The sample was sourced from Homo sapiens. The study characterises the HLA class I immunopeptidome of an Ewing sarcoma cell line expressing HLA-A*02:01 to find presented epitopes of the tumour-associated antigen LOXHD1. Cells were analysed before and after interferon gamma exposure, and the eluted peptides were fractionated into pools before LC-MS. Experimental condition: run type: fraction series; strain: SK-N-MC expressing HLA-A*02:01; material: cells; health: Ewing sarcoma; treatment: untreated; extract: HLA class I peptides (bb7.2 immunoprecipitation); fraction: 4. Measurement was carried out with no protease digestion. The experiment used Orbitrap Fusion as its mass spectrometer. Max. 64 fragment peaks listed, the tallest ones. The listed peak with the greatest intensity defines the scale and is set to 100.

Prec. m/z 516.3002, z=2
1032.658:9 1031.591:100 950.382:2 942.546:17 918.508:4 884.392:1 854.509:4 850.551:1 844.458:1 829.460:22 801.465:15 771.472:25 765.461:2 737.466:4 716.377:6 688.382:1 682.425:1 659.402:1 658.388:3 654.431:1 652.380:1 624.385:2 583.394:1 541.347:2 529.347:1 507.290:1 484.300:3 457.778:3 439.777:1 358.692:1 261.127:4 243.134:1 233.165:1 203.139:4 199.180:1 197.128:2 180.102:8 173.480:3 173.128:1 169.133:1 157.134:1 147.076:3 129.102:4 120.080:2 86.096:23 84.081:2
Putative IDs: {"LM(+15.99)IERGILA": 0.99}
Chemical formula: C45H82N12O13S; Backbone bonds with an ion: 7 of 8; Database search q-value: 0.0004; Protein match: Carbohydrate sulfotransferase 14 (CHST14, Q8NCH0); Organism: Homo sapiens; Precursor neutral mass: 1030.586 Da
Fragment assignments:
ion	m/z
y2+	203.139
y5+	529.347
y6+	658.388
y7+	771.472
y8+	918.508
b2+	261.127
b6+	716.377
b6++	358.692
b7+	829.460
b8+	942.546
y8-CH4SO+	854.509
b2-CH4SO+	197.128
b6-CH4SO+	652.380
b7-CH4SO+	765.461
a6+	688.382
a7+	801.465
parent-CH4SO++	484.300
parent-H2O++	507.290
parent+	1031.591
imm. L/I	86.096